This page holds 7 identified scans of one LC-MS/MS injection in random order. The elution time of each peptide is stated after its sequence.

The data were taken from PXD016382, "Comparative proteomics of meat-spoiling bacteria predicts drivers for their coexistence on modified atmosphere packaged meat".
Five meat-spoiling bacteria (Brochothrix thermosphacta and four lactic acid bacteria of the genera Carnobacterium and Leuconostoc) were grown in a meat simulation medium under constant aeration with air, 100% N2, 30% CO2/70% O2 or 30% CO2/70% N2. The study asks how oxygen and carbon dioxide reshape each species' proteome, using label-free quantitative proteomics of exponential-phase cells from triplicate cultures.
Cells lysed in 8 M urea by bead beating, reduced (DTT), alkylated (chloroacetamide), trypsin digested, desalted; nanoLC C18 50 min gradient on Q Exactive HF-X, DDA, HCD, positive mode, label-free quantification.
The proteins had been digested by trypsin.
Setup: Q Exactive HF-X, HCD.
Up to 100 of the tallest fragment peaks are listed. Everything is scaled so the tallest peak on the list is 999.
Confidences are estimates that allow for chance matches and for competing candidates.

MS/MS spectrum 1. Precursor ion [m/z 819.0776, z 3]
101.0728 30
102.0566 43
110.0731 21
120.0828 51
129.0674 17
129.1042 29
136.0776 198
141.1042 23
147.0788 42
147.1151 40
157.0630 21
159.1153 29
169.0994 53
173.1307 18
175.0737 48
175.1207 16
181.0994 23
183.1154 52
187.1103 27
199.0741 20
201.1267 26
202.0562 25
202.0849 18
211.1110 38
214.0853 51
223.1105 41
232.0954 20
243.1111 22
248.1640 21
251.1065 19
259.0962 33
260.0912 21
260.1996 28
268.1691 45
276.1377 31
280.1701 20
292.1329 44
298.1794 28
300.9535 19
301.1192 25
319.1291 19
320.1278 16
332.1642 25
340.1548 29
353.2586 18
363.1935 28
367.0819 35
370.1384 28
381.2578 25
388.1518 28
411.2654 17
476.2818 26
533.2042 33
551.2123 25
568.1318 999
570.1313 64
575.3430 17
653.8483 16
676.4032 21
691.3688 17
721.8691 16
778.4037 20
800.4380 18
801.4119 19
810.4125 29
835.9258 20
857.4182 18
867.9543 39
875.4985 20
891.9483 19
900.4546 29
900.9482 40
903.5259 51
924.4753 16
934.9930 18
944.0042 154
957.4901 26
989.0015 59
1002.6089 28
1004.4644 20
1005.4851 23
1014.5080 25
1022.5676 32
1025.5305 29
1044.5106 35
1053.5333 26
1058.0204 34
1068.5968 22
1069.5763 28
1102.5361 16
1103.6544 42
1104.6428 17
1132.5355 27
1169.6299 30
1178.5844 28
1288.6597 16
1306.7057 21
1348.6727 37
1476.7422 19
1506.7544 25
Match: VSYQDQVEEAHFFALNESTLK, 98%
Peak labels: {"imm. Q": 101.0728, "imm. E": 102.0566, "imm. H": 110.0731, "imm. F": 120.0828, "y1-H2O": 129.1042, "imm. Y": 136.0776, "y1": 147.1151, "a2": 159.1153, "b2-H2O": 169.0994, "b2": 187.1103, "y2": 260.1996, "b3-H2O": 332.1642, "y11^2+": 653.8483, "y6": 691.3688, "y15^2+": 867.9543, "y8": 875.4985, "b17^2+": 1004.4644, "y9": 1022.5676, "y18-H2O^2+": 1044.5106, "y18^2+": 1053.5333, "y10": 1169.6299, "y20^2+": 1178.5844, "y11-H2O": 1288.6597, "y11": 1306.7057, "y13": 1506.7544}
Elution time: 51.6 minutes

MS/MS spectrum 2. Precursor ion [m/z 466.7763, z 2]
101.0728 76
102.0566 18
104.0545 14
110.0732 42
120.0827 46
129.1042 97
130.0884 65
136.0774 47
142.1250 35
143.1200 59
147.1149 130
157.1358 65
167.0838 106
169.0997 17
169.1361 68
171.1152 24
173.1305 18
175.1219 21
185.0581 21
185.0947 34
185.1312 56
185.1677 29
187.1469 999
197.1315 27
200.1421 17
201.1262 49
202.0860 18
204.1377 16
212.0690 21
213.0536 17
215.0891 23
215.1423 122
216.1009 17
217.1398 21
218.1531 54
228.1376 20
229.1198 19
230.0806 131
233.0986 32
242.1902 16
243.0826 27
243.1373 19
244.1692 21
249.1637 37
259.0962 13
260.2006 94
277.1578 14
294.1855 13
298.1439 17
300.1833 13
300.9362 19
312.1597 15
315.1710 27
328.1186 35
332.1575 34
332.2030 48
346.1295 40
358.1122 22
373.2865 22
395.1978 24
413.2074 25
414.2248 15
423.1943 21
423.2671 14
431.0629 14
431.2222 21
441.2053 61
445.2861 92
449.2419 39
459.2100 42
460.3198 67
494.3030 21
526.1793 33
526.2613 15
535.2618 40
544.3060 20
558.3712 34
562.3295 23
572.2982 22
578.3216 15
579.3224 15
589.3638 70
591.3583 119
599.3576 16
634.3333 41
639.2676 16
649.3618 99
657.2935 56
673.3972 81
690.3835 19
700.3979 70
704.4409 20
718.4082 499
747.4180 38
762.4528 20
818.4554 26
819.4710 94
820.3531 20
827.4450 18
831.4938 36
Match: TIEESLLK, 99%
Peak labels: {"imm. E": 102.0566, "y1-H2O": 129.1042, "y1-NH3": 130.0884, "y1": 147.1149, "internal-SL-CO": 173.1305, "a2": 187.1469, "b2-H2O": 197.1315, "internal-SL": 201.1262, "b2": 215.1423, "y2-H2O": 242.1902, "internal-IE": 243.1373, "internal-EE": 259.0962, "y2": 260.2006, "internal-EES-H2O": 328.1186, "internal-EES": 346.1295, "y3": 373.2865, "y4": 460.3198, "y5": 589.3638, "y6-H2O": 700.3979, "y6": 718.4082, "y7": 831.4938}
Elution time: 42.7 minutes

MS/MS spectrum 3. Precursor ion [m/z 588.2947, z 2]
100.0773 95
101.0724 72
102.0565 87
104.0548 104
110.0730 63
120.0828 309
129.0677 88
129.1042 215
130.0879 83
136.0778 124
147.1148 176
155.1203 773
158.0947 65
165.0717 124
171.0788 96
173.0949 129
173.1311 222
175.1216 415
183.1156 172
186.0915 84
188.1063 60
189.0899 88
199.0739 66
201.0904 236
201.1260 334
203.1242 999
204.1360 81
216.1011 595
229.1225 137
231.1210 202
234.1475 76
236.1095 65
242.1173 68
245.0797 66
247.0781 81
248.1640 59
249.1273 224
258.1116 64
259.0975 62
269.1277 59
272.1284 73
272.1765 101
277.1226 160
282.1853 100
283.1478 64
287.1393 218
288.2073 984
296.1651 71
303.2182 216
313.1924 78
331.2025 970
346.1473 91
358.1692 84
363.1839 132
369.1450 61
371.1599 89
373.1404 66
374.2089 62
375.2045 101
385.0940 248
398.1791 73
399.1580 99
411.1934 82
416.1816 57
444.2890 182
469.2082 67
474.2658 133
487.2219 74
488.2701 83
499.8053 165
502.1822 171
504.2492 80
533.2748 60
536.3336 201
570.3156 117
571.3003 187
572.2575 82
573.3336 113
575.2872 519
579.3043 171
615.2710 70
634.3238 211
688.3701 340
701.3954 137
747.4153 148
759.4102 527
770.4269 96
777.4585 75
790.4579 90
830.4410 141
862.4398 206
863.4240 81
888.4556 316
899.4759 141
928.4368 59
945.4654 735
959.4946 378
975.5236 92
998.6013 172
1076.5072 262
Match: VMDEQELPSK, 99%
Peak labels: {"imm. Q": 101.0724, "imm. E": 102.0565, "imm. M": 104.0548, "y1-H2O": 129.1042, "y1-NH3": 130.0879, "y1": 147.1148, "a2": 203.1242, "b2": 231.1210, "y2": 234.1475, "y3-H2O": 313.1924, "y3": 331.2025, "b3": 346.1473, "internal-DEQ": 373.1404, "y4": 444.2890, "internal-DEQE": 502.1822, "y5": 573.3336, "y6": 701.3954, "y7": 830.4410, "y8-NH3": 928.4368, "y8": 945.4654, "y9": 1076.5072}
Probable co-eluting peptide: EALDLTDDKR [z=2] - y1 175.1216, b2 201.0904, y2 303.2182, y4 533.2748, y5 634.3238, y6 747.4153, y7 862.4398, y8 975.5236
Elution time: 32.8 minutes

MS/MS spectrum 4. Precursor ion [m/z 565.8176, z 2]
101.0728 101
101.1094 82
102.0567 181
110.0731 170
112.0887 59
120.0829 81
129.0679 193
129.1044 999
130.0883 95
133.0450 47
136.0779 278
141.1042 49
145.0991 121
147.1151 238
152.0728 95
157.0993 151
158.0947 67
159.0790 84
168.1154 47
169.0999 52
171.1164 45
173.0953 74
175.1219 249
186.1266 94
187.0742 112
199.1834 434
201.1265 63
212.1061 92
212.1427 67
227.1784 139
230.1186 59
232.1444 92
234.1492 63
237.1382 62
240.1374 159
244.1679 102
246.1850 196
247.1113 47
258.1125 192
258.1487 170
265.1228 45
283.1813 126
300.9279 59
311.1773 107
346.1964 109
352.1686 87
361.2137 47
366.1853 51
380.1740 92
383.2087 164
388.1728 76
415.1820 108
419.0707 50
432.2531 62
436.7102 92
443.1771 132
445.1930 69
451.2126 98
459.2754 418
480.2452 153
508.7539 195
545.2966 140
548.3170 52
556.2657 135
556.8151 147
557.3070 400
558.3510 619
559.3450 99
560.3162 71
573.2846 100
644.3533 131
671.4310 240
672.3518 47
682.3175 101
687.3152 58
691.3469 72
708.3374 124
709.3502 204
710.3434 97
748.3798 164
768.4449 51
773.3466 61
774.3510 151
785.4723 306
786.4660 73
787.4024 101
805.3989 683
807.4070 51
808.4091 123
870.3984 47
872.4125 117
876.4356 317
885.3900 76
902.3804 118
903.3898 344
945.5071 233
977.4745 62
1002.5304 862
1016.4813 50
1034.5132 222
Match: KGC(cam)NIVLNGR, 99%
Peak labels: {"a1": 101.1094, "imm. R-NH3": 112.0887, "imm. C(cam)": 133.0450, "y1-NH3": 158.0947, "b2-H2O": 168.1154, "b2-NH3": 169.0999, "y1": 175.1219, "b2": 186.1266, "y2": 232.1444, "internal-C(cam)NI": 388.1728, "b4-NH3": 443.1771, "internal-GC(cam)NI": 445.1930, "y4": 459.2754, "a5": 545.2966, "b5-NH3": 556.2657, "prec-H2O^2+": 556.8151, "prec-NH3^2+": 557.3070, "b5": 573.2846, "y6": 671.4310, "y7-NH3": 768.4449, "y7": 785.4723, "y8": 945.5071, "y9": 1002.5304}
Elution time: 29.9 minutes

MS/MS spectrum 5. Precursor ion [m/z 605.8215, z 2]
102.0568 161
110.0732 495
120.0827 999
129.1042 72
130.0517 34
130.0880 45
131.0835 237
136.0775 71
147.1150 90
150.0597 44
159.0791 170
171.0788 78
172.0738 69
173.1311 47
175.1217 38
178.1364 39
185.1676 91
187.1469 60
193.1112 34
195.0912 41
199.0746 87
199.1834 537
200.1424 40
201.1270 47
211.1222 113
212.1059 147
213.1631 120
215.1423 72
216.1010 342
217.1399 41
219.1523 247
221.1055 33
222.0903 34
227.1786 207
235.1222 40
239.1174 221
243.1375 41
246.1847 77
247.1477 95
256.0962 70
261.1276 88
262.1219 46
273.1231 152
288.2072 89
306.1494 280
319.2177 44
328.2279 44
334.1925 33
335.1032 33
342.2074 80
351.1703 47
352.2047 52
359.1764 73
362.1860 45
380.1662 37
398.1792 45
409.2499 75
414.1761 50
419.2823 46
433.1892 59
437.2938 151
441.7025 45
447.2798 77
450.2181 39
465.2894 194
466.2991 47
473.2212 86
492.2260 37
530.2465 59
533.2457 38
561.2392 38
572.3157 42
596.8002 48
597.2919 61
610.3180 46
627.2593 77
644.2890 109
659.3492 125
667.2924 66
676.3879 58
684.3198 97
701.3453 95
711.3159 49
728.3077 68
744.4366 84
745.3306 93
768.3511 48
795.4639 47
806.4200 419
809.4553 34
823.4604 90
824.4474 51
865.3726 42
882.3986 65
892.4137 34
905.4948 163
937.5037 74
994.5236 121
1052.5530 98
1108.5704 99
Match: SAFVFSYYVK, 99%
Peak labels: {"imm. F": 120.0827, "y1-H2O": 129.1042, "y1-NH3": 130.0880, "a2": 131.0835, "imm. Y": 136.0775, "y1": 147.1150, "b2": 159.0791, "y2": 246.1847, "b3": 306.1494, "internal-FSY-H2O": 380.1662, "internal-FSY": 398.1792, "y3": 409.2499, "internal-FSYY": 561.2392, "y4": 572.3157, "y5": 659.3492, "y6": 806.4200, "y7": 905.4948, "y8": 1052.5530}
Elution time: 54.2 minutes

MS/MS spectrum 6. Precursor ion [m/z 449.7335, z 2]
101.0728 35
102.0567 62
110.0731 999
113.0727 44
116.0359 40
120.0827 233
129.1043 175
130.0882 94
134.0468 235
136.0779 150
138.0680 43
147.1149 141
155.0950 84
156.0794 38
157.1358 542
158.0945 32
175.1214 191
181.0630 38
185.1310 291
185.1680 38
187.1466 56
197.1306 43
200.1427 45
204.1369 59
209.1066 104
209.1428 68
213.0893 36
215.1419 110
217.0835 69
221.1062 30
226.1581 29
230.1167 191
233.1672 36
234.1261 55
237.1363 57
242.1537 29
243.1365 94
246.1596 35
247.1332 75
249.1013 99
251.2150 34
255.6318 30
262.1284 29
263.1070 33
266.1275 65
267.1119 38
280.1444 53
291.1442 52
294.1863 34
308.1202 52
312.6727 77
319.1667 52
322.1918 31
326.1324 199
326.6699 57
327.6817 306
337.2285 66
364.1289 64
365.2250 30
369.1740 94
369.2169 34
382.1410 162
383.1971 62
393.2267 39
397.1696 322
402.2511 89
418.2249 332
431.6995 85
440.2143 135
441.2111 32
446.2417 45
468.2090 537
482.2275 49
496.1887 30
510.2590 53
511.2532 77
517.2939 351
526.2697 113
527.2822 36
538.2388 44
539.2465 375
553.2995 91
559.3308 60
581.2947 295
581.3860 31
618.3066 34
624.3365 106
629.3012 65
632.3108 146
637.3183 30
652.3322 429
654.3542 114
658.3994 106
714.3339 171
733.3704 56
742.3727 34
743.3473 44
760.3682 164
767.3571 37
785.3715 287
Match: IAGMHAALD, 99%
Peak labels: {"imm. H": 110.0731, "y1-H2O": 116.0359, "y1": 134.0468, "a2": 157.1358, "b2": 185.1310, "b3": 242.1537, "y2": 247.1332, "b5^2+": 255.6318, "internal-HAA": 280.1444, "internal-GMH": 326.1324, "b7^2+": 326.6699, "internal-HAAL": 393.2267, "internal-AGMH": 397.1696, "b5": 510.2590, "y5": 526.2697, "a6": 553.2995, "b6": 581.2947, "a7": 624.3365, "b7": 652.3322, "y7": 714.3339, "y8-H2O": 767.3571, "y8": 785.3715}
Elution time: 37.6 minutes

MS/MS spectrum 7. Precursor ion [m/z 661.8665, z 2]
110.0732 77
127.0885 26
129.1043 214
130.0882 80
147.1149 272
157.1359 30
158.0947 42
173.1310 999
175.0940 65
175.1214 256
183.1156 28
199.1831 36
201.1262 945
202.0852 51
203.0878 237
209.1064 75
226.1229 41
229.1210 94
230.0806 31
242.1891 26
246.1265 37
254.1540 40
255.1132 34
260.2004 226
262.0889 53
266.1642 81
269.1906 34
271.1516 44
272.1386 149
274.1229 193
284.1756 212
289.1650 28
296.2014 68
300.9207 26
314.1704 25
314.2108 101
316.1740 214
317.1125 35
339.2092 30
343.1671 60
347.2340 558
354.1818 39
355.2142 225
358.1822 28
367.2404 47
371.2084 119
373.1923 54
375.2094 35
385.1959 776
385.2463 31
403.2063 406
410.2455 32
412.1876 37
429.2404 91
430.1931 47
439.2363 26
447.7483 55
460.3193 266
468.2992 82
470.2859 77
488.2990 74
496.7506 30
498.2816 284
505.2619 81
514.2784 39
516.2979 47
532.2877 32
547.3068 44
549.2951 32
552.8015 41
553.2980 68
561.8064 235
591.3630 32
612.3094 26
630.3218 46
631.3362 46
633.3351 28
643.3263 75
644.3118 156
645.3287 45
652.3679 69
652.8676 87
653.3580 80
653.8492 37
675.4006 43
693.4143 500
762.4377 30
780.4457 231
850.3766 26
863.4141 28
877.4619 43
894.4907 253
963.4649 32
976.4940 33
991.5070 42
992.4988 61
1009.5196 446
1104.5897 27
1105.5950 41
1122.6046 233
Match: SLLDNSPQIAHK, 99%
Peak labels: {"imm. H": 110.0732, "y1-H2O": 129.1043, "y1-NH3": 130.0882, "y1": 147.1149, "a2": 173.1310, "b2-H2O": 183.1156, "b2": 201.1262, "internal-NS": 202.0852, "internal-AH": 209.1064, "internal-PQ": 226.1229, "internal-LD": 229.1210, "internal-DN": 230.0806, "y2-H2O": 266.1642, "y2": 284.1756, "b3-H2O": 296.2014, "b3": 314.2108, "internal-DNS": 317.1125, "internal-PQI": 339.2092, "internal-LDN": 343.1671, "y3": 355.2142, "internal-PQIA": 410.2455, "b4": 429.2404, "y8-NH3^2+": 439.2363, "y8^2+": 447.7483, "y4": 468.2992, "y9-NH3^2+": 496.7506, "y9^2+": 505.2619, "internal-PQIAH": 547.3068, "y10-H2O^2+": 552.8015, "y10-NH3^2+": 553.2980, "y10^2+": 561.8064, "b6-H2O": 612.3094, "b6": 630.3218, "prec-NH3^2+": 653.3580, "y6": 693.4143, "y7-H2O": 762.4377, "y7": 780.4457, "y8-NH3": 877.4619, "y8": 894.4907, "y9-H2O": 991.5070, "y9-NH3": 992.4988, "y9": 1009.5196, "y10-H2O": 1104.5897, "y10": 1122.6046}
Elution time: 37.0 minutes